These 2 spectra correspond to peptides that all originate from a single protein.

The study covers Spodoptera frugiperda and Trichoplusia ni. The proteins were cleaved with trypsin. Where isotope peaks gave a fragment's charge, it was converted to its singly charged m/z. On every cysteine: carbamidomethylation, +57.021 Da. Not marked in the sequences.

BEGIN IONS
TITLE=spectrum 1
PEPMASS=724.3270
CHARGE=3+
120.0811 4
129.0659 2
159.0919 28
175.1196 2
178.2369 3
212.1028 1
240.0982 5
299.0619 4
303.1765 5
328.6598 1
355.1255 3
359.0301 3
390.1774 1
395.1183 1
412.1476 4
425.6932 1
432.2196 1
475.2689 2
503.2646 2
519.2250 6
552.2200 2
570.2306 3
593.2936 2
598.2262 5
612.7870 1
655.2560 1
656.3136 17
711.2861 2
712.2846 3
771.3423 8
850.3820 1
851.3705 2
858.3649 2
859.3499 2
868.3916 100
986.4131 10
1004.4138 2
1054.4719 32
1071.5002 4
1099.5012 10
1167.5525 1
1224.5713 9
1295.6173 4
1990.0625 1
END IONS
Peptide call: QQDGWGGFAGLWPDSHEQR (prob. 0.99)
Labelled peaks:
ion	m/z
y7	868.39
y8	1054.47
immonium W	159.09
y5	656.31
b10-H2O	986.41
b11-H2O	1099.50
y10	1224.57
y6	771.34
y8-NH3^2	519.23
b2-NH3	240.10
y2	303.18
b5-NH3	598.23
immonium F	120.08
y11	1295.62
b4-NH3	412.15
b3-NH3	355.13
b10	1004.41
y7-NH3	851.37
b8-NH3	859.35
y1	175.12
b7-H2O	711.29
b8-H2O	858.36
internal-AG	129.07
y7-H2O	850.38
y3	432.22
y7-H2O^2	425.69
b6-NH3	655.26
y9	1167.55
y5^2	328.66
y10^2	612.79

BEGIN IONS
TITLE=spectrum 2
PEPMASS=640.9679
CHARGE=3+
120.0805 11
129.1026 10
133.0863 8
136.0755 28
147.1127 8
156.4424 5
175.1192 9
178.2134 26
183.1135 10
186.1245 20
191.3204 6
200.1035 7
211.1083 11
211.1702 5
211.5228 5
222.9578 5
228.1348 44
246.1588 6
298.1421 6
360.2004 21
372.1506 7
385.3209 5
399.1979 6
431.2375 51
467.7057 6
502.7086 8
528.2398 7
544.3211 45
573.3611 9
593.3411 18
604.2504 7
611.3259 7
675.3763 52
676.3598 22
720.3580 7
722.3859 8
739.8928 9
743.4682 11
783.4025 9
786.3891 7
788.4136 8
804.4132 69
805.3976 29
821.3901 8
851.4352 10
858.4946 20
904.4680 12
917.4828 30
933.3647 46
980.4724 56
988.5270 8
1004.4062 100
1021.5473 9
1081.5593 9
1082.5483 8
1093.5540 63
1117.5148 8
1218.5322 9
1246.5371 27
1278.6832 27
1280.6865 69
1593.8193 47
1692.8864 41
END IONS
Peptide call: SRDMNAEEALEMLANAR (prob. 0.99)
Labelled peaks:
ion	m/z
b9	1004.41
y7	804.41
y4	431.24
b8	933.36
y5	544.32
y8	917.48
b11	1246.54
y3	360.20
y1	175.12
y9	988.53
b9^2	502.71
y7-H2O	786.39
b5	604.25
y2	246.16

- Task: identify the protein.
  Protein Gawky isoform X1 (LOC113492080, A0A7E5VA61, Trichoplusia ni).

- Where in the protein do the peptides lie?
  SRDMNAEEALEMLANAR (758-774), QQDGWGGFAGLWPDSHEQR (1277-1295).

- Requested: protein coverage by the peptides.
  They cover 3% of the protein, 36 of its 1315 residues.